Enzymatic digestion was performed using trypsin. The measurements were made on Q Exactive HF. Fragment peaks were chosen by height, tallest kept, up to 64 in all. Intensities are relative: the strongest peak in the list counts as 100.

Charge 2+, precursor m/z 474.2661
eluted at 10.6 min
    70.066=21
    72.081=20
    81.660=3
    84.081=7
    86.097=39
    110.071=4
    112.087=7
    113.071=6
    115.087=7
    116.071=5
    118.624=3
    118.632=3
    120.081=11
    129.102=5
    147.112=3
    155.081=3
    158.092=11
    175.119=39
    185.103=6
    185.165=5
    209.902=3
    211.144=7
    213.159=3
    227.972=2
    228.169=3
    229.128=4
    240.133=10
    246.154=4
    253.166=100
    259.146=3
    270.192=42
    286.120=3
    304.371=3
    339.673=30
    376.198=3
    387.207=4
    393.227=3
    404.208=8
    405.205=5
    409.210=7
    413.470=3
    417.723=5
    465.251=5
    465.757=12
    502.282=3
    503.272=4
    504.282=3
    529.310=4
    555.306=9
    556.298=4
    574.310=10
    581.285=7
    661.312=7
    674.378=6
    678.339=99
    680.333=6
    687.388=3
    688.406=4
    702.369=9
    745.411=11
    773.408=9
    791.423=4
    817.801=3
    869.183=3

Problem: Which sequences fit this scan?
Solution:
  LRPGMFAR | 98%

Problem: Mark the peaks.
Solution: 175.119 y1, 246.154 y2, 393.227 y3, 581.285 y5, 678.339 y6, 339.673 y6²⁺, 417.723 y7²⁺, 270.192 b2, 555.306 b5, 702.369 b6, 773.408 b7, 387.207 b7²⁺, 158.092 y1-NH3, 229.128 y2-NH3, 376.198 y3-NH3, 661.312 y6-NH3, 409.210 y7-NH3²⁺, 253.166 b2-NH3, 674.378 a6, 745.411 a7, 465.757 precursor-NH3²⁺, 155.081 internal-PG, 286.120 internal-PGM, 70.066 immonium P, 86.097 immonium L/I, 112.087 immonium R-NH3, 120.081 immonium F

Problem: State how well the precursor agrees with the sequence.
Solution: From the calculated m/z, 474.2658, an error of +0.6 ppm follows.